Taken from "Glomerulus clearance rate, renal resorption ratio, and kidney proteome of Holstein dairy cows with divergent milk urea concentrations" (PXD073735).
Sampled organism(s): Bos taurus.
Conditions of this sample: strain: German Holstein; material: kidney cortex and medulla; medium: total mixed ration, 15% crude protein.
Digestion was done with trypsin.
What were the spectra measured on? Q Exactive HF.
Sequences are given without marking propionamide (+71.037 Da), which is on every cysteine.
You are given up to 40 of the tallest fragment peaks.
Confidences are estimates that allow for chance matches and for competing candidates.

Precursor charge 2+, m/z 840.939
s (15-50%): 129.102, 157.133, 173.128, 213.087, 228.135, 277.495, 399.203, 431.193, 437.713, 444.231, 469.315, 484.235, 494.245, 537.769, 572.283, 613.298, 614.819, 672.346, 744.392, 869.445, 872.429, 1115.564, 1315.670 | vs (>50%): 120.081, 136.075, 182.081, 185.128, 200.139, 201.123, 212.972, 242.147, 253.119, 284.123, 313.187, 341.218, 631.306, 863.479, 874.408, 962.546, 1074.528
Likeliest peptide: LSPDAFIQMALQLAY
Confidence: very high, 99%
Next best: none
Modified residues: none; Formula: C78H121N17O22S; Monoisotopic mass: 1679.8593 Da; Intensity explained: 43%; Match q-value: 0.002; From protein: Carnitine O-acetyltransferase (CRAT, Q08DN5); Organism: Bos taurus
Assignments: 1074.528 b10; 182.081 y1; 253.119 y2; 120.081 immonium F; 313.187 int ALQ; 631.306 b6; 136.075 immonium Y; 201.123 b2; 284.123 int PDA; 444.231 int IQMA; 1315.670 b12; 431.193 int PDAF; 173.128 a2; 744.392 b7; 484.235 b5; 613.298 b6-H2O